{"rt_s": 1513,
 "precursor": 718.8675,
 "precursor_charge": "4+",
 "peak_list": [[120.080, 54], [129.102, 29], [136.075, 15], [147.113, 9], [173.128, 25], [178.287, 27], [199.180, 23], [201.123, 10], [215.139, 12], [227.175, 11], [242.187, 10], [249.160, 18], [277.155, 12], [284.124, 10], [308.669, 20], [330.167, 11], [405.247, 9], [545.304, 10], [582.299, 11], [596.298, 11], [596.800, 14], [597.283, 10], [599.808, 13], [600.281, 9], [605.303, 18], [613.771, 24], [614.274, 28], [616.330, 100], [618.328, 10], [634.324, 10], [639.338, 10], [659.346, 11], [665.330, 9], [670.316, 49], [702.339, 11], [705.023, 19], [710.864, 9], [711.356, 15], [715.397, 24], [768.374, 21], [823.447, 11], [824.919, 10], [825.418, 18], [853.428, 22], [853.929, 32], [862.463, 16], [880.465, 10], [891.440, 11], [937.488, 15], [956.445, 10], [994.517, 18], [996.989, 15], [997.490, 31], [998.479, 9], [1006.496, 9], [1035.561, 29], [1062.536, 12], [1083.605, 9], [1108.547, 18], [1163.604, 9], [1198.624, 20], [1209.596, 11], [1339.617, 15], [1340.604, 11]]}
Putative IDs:
1. RYMELSDGHHIPVLGFGTFVPGEVSK (good, 90%)
Elemental formula: C131H198N34O37S; Error: +1.1 ppm; Explained intensity: 49%; Backbone bonds with an ion: 9 of 25; Taxon: Mus musculus; Precursor neutral mass: 2871.441 Da; Order taken from the database: R1-H10, P12-V13, F16-T18, P21-S25
Annotation:
imm. F	120.080
y1-H2O+	129.102
imm. Y	136.075
y1+	147.113
int(PGE)	284.124
y6++	308.669
int(ELS)	330.167
b10++	613.771
b10++ iso1	614.274
y6+	616.330
b11++	670.316
y7+	715.397
b13++	768.374
b14++	824.919
b14++ iso1	825.418
b15++	853.428
b15++ iso1	853.929
y8+	862.463
b18-H2O++	996.989
b18-NH3++	997.490
b11+	1339.617

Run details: Material from Mus musculus was analysed. Sample details: material: chromatoid body from testis; genotype: Smg6 germ-cell conditional knockout (Ngn3-Cre); extract: DDX4 immunoprecipitation (chromatoid body isolation). Proteins were cut into peptides with trypsin. The fragmentation method was HCD, and the measurements were made on LTQ Orbitrap Elite.